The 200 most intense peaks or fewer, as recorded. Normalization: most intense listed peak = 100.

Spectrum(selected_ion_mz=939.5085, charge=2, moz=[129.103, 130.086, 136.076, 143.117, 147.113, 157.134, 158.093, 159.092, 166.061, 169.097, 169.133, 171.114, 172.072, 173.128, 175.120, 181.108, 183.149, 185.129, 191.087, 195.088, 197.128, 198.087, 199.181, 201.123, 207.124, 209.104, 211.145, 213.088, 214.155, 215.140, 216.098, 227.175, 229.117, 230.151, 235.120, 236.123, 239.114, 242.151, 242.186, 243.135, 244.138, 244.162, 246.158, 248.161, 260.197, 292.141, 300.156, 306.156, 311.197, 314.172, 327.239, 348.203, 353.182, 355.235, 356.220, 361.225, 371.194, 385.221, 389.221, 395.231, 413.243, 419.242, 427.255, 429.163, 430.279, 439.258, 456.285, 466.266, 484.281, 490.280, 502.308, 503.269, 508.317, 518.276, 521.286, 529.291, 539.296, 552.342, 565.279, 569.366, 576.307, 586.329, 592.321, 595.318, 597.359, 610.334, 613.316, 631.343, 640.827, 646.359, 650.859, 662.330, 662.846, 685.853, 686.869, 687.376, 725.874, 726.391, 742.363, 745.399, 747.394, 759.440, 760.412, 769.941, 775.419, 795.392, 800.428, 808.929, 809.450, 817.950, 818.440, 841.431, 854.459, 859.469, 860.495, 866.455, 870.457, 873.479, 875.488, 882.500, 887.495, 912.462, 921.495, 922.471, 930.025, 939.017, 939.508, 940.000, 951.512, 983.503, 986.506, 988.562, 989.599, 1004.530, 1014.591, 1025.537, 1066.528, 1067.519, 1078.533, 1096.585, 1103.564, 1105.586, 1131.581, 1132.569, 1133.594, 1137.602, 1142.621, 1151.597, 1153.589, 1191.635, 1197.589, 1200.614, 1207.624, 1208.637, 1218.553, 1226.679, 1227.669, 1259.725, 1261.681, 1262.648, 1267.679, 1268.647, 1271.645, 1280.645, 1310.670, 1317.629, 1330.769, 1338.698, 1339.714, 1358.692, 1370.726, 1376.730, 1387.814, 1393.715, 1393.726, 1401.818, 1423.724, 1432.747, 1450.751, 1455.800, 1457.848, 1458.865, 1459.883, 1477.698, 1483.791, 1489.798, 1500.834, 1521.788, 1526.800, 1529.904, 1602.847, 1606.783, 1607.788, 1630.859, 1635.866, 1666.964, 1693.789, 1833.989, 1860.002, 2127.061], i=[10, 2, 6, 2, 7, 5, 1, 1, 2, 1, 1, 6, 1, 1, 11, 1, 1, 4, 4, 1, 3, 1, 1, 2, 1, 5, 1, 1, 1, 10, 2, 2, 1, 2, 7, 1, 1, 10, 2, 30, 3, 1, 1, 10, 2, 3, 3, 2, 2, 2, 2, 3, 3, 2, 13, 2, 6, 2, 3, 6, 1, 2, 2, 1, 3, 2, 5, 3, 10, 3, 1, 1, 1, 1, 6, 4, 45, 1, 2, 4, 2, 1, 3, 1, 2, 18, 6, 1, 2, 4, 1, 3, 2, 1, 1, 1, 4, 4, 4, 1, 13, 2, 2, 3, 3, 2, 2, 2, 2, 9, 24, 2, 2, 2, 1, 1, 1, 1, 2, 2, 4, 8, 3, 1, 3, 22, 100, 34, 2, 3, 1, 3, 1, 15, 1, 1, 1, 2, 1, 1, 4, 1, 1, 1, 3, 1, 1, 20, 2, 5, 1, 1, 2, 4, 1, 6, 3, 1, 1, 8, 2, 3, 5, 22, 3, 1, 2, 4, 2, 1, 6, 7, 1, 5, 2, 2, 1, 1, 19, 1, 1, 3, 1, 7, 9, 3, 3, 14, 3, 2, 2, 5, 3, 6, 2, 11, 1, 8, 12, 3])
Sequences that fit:
* VAAFINAPSRDEVIFTK - 0.90
Modified residues: none
Chemical formula: C86H136N22O25
Mass error: -1.2 ppm
Share of listed intensity explained: 23%
Cleavages seen: 10 of 16
Source protein: cysteine desulfurase (csd, A0ABY3Z8R4)
Residues: 82-98
Species: Streptomyces rimosus
Residues the ladder does not order: V1-A2, N6-A7, P8-E12
What each peak is: precursor²⁺ 939.508, b_3 242.151, y_2 248.161, y_1-H2O 129.103, b_14 1483.791, y_12 1376.730, y_1 147.113, b_2 171.114, y_3 395.231, b_15 1630.859, b_13 1370.726, b_12 1271.645, y_10 1191.635, y_13 1489.798, b_4 389.221, a_4 361.225, y_1-NH3 130.086, a_2 143.117, y_15²⁺ 854.459, y_2-H2O 230.151, y_4 508.317, b_16²⁺ 866.455, b_5 502.308, a_14 1455.800, y_13²⁺ 745.399, a_3 214.155, b_13²⁺ 685.853
Probable second peptide in the scan: LELAGLEFSVAHAPGHTK, 2+, precursor 939.00. Ions: b_2 243.135, b_3 356.220, y_3 385.221, b_4 427.255, b_5 484.281, y_5 539.296, b_6 597.359, y_6 610.334, y_7 747.394, b_8 873.479, y_10 1004.530, y_11 1151.597, b_12 1267.679, y_12 1280.645, y_13 1393.726, y_14 1450.751, y_15 1521.788

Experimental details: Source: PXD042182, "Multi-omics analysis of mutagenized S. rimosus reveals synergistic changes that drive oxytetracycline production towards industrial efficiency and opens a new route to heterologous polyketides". organism=Streptomyces rimosus subsp. rimosus. Glass-bead lysis in ammonium bicarbonate, trifluoroethanol, DTT/iodoacetamide, trypsin digestion, SepPak cleanup; nanoLC C18 67 min gradient on Q Exactive Plus, data-dependent top 10 HCD; MaxQuant label-free quantification. Sample conditions: material: cells. Digestion: trypsin. Charge deconvolution was applied to those fragments whose charge was readable.